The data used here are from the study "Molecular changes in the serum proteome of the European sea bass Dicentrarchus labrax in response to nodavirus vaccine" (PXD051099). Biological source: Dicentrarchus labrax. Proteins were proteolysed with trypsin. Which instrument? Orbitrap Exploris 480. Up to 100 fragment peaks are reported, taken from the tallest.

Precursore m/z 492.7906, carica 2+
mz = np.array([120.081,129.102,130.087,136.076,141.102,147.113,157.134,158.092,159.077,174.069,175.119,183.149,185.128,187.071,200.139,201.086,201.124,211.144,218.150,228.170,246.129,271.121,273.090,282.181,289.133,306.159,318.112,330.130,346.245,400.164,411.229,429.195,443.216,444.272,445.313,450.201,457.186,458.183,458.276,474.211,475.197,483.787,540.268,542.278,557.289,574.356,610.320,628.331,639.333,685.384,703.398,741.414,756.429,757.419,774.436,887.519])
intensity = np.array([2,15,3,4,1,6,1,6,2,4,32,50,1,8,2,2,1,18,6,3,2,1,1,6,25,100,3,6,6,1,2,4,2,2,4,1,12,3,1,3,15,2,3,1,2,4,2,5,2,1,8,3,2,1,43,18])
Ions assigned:
m/z 147.113: y1
m/z 218.150: y2
m/z 346.245: y3
m/z 445.313: y4
m/z 574.356: y5
m/z 703.398: y6
m/z 774.436: y7
m/z 887.519: y8
m/z 211.144: b2
m/z 282.181: b3
m/z 540.268: b5
m/z 639.333: b6
m/z 129.102: y1-H2O
m/z 130.087: y1-NH3
m/z 200.139: y2-H2O
m/z 201.124: y2-NH3
m/z 685.384: y6-H2O
m/z 756.429: y7-H2O
m/z 183.149: a2
m/z 483.787: p-H2O^2+
m/z 157.134: internal LA-CO
m/z 185.128: internal LA
m/z 201.086: internal AE
m/z 228.170: internal VK
m/z 330.130: internal AEE
m/z 429.195: internal AEEV
m/z 443.216: internal LAEE
Best hit: PLAEEVKAK (99%)
Modifications: none
Molecular formula: C44H77N11O14
Calculated mass: 983.5651 Da
Error: +1.5 ppm
Explained intensity: 47%
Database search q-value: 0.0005
Source protein: Apolipoprotein A-I (LOC127362115, A0A8P4GDQ8)
Taxon: Dicentrarchus labrax
Observed mass: 983.567 Da
Order not fixed by the main ion series: none